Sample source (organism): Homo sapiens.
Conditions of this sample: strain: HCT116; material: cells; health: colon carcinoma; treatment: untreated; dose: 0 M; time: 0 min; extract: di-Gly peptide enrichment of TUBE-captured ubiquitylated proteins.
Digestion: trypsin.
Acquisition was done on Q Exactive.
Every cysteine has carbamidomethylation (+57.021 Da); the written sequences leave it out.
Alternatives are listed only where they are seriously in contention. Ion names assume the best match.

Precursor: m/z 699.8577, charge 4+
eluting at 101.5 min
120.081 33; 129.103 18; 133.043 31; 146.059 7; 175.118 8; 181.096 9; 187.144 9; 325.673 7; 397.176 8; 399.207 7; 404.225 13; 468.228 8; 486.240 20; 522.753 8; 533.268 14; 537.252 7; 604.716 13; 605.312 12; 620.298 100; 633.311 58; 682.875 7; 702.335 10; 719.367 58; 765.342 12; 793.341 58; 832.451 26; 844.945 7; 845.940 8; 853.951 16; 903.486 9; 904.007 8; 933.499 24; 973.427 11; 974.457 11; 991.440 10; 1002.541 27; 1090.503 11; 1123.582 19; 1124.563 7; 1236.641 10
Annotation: 175.12 y1, 404.23 y3, 533.27 y4, 620.30 y5, 719.37 y6, 832.45 y7, 933.50 y8, 1123.58 y9, 1236.64 y10, 682.88 y11++, 853.95 y14++, 903.49 y15++, 1002.54 y17++, 399.21 b3, 486.24 b4, 633.31 b5, 793.34 b6, 397.18 b6++, 991.44 b8, 1090.50 b9, 702.34 y6-NH3, 844.95 y14-H2O++, 468.23 b4-H2O, 973.43 b8-H2O, 537.25 b9-NH3++, 605.31 a5, 765.34 a6, 120.08 imm. F, 133.04 imm. C(cam)
Putative peptide: RNQSFCPTVNLDKLW[+3.9949]TLVSEQTR
Match probability: 90%
Mods: oxidation to kynurenine on W15; Chemical formula: C120H194N36O39S; Precursor error: -0.3 ppm; Explained intensity: 86%; Bond coverage: 16 of 22; From protein: Large ribosomal subunit protein uL15 (RPL27A, P46776); Residues: 65-87; Precursor neutral mass: 2795.402 Da